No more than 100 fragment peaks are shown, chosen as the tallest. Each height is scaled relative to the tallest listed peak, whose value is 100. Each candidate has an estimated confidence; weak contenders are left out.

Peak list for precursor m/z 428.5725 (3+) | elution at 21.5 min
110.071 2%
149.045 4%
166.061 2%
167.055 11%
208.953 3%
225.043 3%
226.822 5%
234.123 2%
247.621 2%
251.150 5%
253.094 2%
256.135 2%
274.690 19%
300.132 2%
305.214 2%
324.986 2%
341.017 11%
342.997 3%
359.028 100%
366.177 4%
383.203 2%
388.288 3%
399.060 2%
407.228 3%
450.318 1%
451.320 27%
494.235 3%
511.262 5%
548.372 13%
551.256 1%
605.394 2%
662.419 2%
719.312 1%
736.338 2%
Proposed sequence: IHDQQGGPK(tmtpro)
Certainty: 99%
Modifications: a TMTpro tag on K9
Backbone bonds with an ion: 7 of 8
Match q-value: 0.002
Taxon: Bdellovibrio bacteriovorus
Precursor neutral mass: 1282.696 Da
Order not shown by the fragments: I1-H2
Assignments: 110.071 immonium H; 247.621 b4(2+); 251.150 b2; 274.690 y2(2+); 305.214 intact tag; 366.177 b3; 451.320 y1; 494.235 b4; 548.372 y2; 605.394 y3; 662.419 y4; 719.312 b7-NH3; 736.338 b7

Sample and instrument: enzyme=trypsin. The spectra were recorded on Orbitrap Fusion Lumos.